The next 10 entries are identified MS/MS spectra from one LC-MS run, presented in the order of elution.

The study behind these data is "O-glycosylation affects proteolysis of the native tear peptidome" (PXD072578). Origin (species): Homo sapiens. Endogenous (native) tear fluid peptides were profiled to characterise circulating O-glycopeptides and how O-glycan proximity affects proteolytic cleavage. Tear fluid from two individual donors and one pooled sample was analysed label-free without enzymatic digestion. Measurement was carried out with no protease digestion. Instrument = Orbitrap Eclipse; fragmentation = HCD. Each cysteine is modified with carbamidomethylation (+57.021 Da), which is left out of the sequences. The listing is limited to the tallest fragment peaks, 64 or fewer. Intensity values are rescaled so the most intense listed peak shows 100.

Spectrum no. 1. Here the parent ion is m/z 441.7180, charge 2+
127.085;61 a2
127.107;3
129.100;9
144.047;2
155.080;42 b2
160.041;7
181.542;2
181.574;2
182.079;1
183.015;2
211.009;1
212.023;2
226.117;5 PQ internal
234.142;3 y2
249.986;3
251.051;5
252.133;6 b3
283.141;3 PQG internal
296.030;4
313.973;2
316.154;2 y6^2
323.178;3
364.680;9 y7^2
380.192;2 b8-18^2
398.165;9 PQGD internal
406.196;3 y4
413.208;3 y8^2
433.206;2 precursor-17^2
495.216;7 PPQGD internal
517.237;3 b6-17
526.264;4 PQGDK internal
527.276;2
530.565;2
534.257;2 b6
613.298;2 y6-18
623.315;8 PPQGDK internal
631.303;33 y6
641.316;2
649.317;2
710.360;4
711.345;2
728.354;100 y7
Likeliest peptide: GPPPQGDKS, 99%
Theoretical neutral mass: 881.4243 Da; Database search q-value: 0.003; Residues whose order the peaks leave open: P4-Q5, K8-S9

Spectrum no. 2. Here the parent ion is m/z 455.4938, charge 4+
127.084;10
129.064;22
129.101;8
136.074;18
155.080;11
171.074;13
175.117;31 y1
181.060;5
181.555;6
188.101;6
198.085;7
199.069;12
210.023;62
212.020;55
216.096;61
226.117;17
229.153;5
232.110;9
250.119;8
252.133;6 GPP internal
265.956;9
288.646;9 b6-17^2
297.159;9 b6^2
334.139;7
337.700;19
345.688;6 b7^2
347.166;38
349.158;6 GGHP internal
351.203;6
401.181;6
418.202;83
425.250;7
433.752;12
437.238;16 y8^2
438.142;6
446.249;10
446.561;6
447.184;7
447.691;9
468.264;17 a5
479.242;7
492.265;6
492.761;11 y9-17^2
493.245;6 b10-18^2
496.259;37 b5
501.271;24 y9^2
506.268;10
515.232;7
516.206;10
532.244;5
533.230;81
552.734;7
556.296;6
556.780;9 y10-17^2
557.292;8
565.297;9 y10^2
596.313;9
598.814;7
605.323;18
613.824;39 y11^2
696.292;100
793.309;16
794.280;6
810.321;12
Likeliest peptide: GRPQGPPQQGGHPRPPR, 90%
Theoretical neutral mass: 1817.9510 Da; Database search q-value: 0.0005; Taxon: Homo sapiens; Residues whose order the peaks leave open: G1-G5, G10-P16

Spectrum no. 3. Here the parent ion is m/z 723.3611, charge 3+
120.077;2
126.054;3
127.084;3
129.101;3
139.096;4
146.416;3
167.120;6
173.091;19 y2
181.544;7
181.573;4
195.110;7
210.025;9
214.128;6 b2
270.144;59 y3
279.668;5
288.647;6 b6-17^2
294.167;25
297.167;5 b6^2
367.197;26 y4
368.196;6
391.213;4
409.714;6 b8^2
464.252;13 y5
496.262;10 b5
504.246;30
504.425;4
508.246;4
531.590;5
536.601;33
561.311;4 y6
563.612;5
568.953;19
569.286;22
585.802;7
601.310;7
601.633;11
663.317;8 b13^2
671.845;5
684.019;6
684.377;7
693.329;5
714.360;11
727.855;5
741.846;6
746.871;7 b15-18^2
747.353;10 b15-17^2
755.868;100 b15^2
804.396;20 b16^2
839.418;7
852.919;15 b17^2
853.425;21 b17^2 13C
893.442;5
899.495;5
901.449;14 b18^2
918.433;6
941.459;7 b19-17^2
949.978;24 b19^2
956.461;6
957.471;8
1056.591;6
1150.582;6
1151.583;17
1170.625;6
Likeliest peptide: GRPQGPPQQGGHQQGPPPPPPG, 99%
Theoretical neutral mass: 2167.0671 Da; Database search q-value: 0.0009; Taxon: Homo sapiens; Residues whose order the peaks leave open: G1-R2, P3-G5, P7-Q8, Q9-Q13, Q14-G15, P21-G22

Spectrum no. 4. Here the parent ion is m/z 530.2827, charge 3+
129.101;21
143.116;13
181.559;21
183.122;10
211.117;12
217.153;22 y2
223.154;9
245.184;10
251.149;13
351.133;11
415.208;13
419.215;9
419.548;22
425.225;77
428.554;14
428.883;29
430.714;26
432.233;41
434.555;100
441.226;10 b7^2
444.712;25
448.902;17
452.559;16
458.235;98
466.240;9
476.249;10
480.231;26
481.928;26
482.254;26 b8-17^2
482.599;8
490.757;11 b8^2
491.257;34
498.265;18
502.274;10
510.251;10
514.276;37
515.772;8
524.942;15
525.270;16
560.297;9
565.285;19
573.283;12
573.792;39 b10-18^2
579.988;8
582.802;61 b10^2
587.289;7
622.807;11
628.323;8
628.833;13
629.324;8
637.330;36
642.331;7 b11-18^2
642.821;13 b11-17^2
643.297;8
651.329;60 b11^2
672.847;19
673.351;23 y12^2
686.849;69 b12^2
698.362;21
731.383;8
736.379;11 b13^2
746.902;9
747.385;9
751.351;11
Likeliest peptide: KDCHLARVPSHAVV, 99%
Theoretical neutral mass: 1587.8304 Da; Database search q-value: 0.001; Taxon: Homo sapiens; Residues whose order the peaks leave open: K1-D2, C3-R7, P9-S10

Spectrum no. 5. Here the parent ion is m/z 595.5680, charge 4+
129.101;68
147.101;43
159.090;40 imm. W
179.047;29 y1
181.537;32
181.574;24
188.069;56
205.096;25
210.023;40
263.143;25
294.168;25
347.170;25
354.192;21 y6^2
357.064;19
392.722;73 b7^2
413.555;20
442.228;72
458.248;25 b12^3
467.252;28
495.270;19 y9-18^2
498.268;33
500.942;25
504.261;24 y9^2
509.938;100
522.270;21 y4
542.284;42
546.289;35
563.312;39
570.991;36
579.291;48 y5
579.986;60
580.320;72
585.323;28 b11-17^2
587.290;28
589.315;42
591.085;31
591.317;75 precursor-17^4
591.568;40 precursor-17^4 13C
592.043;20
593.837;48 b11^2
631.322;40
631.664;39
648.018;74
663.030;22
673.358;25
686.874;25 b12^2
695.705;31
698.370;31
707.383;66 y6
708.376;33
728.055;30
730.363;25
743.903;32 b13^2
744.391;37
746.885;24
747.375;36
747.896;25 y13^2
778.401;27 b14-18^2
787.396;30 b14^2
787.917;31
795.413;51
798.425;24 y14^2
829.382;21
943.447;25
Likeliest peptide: AVVRRSDTSLTWNSVKGKKSC, 99%
Theoretical neutral mass: 2378.2489 Da; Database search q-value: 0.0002; Taxon: Homo sapiens; Residues whose order the peaks leave open: A1-D7, S9-T11, K18-S20

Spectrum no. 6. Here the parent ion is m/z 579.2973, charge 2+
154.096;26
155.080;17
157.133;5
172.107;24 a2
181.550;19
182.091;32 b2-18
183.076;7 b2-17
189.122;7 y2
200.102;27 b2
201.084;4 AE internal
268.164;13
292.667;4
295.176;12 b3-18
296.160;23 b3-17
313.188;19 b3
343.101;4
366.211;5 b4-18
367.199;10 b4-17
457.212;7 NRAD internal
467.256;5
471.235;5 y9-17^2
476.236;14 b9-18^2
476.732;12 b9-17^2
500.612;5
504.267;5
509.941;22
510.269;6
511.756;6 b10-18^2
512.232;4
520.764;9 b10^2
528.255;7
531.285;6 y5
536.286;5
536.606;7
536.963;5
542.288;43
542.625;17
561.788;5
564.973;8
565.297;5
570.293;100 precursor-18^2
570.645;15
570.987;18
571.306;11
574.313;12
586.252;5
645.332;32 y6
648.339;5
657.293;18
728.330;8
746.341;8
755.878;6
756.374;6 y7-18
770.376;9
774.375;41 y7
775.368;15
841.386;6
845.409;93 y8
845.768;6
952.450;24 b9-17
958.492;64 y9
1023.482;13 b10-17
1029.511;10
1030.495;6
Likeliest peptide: QAIAENRADAV, 99%
Theoretical neutral mass: 1156.5836 Da; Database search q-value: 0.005; Taxon: Homo sapiens; Residues whose order the peaks leave open: Q1-A2, R7-D9

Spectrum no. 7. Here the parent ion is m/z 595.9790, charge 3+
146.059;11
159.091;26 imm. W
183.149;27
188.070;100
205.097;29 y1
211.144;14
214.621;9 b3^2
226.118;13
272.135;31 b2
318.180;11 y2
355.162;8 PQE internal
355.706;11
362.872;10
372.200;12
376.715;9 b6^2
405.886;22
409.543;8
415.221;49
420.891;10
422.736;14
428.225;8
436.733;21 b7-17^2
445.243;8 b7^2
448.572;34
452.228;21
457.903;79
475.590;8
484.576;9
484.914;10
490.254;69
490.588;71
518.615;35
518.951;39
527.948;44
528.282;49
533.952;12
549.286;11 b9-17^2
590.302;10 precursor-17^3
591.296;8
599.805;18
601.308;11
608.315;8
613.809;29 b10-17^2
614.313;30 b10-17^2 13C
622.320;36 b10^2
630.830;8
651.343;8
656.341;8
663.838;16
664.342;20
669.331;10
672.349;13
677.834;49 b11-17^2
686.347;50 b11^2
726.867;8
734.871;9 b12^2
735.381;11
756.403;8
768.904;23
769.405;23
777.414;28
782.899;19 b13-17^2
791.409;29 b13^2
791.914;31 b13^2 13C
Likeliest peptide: RDRPARHPQEQPLW, 99%
Theoretical neutral mass: 1784.9183 Da; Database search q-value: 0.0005; Taxon: Homo sapiens; Residues whose order the peaks leave open: R1-D2, P4-R6, P8-E10

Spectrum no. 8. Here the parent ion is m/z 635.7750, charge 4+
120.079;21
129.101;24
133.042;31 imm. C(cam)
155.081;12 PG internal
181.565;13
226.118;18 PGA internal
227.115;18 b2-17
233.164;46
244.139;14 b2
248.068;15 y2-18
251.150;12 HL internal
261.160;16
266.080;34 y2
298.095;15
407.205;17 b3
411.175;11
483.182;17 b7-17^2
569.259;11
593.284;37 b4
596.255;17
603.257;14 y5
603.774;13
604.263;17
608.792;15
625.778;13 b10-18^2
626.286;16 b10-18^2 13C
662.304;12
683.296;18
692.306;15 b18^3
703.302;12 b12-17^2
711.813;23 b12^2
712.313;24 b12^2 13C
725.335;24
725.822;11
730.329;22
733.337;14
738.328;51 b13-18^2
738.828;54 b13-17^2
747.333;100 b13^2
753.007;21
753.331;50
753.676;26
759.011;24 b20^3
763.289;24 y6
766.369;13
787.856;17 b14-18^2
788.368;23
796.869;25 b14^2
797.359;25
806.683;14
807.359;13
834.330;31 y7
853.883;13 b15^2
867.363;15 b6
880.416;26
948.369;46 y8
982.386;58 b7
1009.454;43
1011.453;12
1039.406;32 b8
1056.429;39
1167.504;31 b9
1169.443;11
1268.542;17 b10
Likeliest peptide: SRYWCNDGKTPGAVNACHLSCS, 99%
Theoretical neutral mass: 2539.0791 Da; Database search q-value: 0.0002; Taxon: Homo sapiens; Residues whose order the peaks leave open: S1-R2, C5-N6, P11-G12, L19-S20, C21-S22

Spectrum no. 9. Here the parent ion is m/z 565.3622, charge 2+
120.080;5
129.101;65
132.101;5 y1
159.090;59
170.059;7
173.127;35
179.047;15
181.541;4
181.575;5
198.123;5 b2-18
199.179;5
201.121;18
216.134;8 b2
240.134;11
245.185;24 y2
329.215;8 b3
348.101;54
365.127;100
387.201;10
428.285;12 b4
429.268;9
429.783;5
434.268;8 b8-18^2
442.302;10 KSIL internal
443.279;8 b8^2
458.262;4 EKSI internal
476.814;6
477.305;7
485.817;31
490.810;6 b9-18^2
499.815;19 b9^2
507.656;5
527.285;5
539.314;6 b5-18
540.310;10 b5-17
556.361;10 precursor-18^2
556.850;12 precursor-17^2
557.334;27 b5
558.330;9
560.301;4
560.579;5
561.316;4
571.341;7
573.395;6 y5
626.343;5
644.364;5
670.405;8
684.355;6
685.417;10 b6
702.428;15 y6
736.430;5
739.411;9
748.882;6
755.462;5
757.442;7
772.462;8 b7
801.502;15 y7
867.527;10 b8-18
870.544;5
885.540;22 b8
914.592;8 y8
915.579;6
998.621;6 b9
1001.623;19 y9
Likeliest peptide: KSIVEKSILL, 99%
Theoretical neutral mass: 1128.7118 Da; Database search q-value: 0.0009; Taxon: Homo sapiens; Residues whose order the peaks leave open: none

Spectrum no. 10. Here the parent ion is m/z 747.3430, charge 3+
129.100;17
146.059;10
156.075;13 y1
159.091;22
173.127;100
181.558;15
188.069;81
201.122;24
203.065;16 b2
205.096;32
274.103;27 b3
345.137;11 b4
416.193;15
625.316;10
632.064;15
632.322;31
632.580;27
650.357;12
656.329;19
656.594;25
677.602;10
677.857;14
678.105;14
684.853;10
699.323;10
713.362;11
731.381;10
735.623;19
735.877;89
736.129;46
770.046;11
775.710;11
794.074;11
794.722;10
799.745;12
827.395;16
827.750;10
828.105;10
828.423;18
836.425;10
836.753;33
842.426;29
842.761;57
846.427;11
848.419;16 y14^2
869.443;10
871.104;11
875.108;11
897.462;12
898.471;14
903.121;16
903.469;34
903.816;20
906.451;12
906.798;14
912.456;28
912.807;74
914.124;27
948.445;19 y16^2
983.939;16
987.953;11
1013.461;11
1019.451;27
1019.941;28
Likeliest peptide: SDAAAEAMGKFKQCFLNQSH, 90%
Theoretical neutral mass: 2239.0150 Da; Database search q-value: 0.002; Taxon: Homo sapiens; Residues whose order the peaks leave open: S1-D2, A5-E6, A7-S19